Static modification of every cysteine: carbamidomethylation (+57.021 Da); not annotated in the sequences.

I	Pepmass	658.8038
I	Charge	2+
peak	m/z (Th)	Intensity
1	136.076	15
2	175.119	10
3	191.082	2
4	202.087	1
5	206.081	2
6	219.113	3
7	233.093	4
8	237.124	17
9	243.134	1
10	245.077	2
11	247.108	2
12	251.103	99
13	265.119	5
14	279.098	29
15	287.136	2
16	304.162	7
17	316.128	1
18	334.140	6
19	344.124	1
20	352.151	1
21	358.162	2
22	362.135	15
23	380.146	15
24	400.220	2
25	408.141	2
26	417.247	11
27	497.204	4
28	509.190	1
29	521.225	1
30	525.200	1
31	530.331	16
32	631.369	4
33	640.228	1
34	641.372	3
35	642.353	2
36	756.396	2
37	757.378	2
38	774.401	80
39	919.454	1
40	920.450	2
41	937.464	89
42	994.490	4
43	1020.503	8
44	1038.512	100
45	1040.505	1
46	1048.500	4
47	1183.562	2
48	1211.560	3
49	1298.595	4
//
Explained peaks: 175.119 -> y1, 304.162 -> y2, 417.247 -> y3, 530.331 -> y4, 774.401 -> y6, 937.464 -> y7, 1038.512 -> y8, 279.098 -> b2, 380.146 -> b3, 287.136 -> y2-NH3, 400.220 -> y3-NH3, 642.353 -> y5-NH3, 756.396 -> y6-H2O, 757.378 -> y6-NH3, 919.454 -> y7-H2O, 1020.503 -> y8-H2O, 1183.562 -> y9-H2O, 362.135 -> b3-H2O, 525.200 -> b4-H2O, 640.228 -> b5-H2O, 251.103 -> a2, 352.151 -> a3, 237.124 -> int. YT-CO, 243.134 -> int. EL, 245.077 -> int. DE, 247.108 -> int. YT-H2O, 265.119 -> int. YT, 358.162 -> int. DEL, 408.141 -> int. YDE, 509.190 -> int. TYDE, 521.225 -> int. YDEL, 136.076 -> immonium Y
Suggested sequence: DYTYDELLER
Certainty: 99%
PTMs: none; Monoisotopic mass: 1315.5932 Da; Precursor mass error: -0.1 ppm; Intensity explained: 92%; Bonds covered: 7 of 9; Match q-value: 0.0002; Order not fixed by the main ion series: D1-Y2, D5-E6

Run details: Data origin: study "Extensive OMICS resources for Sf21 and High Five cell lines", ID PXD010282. The study covers Spodoptera frugiperda and Trichoplusia ni. Recorded for this sample: strain: High Five; material: cells; extract: tryptic peptides, high pH reversed-phase prefractionated; method: MaxQuant Andromeda peak list, HCD FTMS. The digesting enzyme was trypsin. Fragments with a clear isotope pattern were recalculated as singly charged ions.